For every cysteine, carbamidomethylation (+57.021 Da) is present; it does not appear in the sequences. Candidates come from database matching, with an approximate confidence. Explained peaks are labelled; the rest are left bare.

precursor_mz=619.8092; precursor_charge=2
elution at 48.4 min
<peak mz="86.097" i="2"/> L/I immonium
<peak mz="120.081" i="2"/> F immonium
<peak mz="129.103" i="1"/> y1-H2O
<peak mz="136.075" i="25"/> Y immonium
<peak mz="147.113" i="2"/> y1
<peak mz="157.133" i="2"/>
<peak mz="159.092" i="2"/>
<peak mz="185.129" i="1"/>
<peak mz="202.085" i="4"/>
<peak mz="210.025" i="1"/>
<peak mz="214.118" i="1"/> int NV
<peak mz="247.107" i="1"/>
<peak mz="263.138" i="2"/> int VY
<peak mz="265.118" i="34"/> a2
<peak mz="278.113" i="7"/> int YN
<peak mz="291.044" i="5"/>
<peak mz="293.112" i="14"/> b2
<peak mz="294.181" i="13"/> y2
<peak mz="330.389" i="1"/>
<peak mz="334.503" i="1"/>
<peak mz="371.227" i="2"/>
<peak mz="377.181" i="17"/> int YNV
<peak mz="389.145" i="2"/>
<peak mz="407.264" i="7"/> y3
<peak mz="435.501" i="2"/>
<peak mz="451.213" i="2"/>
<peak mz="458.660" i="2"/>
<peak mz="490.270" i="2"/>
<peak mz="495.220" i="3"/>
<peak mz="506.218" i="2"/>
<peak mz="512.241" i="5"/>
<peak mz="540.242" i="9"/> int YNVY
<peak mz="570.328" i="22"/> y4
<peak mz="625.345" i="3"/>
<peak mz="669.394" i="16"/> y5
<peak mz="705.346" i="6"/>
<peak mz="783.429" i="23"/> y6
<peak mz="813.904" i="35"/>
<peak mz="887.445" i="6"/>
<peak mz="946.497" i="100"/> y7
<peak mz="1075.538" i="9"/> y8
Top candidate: YEYNVYIFK (99%)
Calculated monoisotopic mass: 1237.6019 Da
Precursor mass error: +1.6 ppm
Cleavages seen: 8 of 8
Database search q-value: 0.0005
Precursor neutral mass: 1237.604 Da
Residues the ladder does not order: none

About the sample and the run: The protease here was trypsin. The instrument used was Q Exactive.